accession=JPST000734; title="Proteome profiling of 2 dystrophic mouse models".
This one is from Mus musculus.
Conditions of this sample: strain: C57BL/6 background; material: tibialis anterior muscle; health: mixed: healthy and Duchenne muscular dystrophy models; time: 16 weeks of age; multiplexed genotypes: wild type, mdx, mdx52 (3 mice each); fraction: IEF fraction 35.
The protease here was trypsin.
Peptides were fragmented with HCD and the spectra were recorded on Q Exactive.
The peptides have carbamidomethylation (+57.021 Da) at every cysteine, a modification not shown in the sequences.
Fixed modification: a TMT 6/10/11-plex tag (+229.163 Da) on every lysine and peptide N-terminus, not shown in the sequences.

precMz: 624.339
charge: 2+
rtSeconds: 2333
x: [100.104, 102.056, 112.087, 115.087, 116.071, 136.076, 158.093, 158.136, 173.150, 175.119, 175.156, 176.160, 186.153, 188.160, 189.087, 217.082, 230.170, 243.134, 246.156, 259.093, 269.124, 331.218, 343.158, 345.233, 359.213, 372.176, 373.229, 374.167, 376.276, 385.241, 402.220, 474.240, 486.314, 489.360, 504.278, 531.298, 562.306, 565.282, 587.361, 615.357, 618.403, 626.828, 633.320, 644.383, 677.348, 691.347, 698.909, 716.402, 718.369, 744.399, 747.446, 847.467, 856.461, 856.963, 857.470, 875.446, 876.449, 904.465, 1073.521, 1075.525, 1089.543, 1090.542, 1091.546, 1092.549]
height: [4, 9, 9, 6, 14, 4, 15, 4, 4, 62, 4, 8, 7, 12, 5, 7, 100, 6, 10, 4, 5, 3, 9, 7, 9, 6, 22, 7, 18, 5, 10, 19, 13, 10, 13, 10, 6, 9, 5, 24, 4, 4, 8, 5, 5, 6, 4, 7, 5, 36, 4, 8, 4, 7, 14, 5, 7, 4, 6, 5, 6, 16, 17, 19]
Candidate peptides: {"E[+14.0157]LEEISER": "45%", "E[+14.0157]LEELSER": "45%"}
The sequence fits with Ile and with Leu.
Neutral mass: 1246.663 Da
Peak labels (best match):
175.12,y1+
504.28,y4+
633.32,y5+
875.45,y7+
373.23,b1+
486.31,b2+
615.36,b3+
744.40,b4+
158.09,y1-NH3+
374.17,y3-NH3+
345.23,a1+
587.36,a3+
716.40,a4+
372.18,internal LEE
102.06,imm E
112.09,imm R-NH3
230.17,whole tag